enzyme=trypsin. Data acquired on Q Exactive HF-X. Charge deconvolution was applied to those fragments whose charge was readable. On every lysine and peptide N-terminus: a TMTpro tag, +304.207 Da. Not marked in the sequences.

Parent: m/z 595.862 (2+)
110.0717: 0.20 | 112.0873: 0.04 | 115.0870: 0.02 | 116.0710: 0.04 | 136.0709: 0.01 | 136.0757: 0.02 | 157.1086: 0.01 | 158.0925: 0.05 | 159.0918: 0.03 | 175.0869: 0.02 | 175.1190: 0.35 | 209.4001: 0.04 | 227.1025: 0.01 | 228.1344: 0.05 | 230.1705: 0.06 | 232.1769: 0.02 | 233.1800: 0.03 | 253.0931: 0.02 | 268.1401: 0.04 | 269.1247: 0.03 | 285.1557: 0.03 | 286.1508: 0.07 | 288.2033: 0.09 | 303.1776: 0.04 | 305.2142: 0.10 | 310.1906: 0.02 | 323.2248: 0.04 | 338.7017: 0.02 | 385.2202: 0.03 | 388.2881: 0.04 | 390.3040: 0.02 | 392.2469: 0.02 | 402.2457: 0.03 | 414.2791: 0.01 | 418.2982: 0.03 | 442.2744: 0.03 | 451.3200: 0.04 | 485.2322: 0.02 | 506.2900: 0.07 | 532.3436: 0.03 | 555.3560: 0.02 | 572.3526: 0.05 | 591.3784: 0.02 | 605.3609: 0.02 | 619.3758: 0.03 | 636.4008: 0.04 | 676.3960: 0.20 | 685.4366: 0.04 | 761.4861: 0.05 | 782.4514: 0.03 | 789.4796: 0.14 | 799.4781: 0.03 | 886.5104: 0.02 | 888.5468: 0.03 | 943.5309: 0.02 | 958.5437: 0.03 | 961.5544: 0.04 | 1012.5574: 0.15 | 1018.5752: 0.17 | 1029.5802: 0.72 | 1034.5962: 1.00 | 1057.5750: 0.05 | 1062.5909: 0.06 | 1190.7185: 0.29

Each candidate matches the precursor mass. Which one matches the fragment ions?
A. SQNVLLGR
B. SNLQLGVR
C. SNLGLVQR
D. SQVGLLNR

It is C, SNLGLVQR. Series b and y, matched ions: 3 for A, 7 for B, 12 for C and 8 for D.

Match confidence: almost certain
Fragment ions: 112.0873 (Imm-R-NH3), 157.1086 (y1-H2O), 158.0925 (y1-NH3), 175.1190 (y1), 285.1557 (internal NLG), 286.1508 (y2-NH3), 303.1776 (y2), 305.2142 (tag ion), 385.2202 (y3-NH3), 392.2469 (b1), 402.2457 (y3), 506.2900 (b2), 572.3526 (y5), 591.3784 (a3), 619.3758 (b3), 676.3960 (b4), 685.4366 (y6), 761.4861 (a5), 782.4514 (y7-NH3), 789.4796 (b5), 799.4781 (y7), 888.5468 (b6), 1190.7185 (precursor)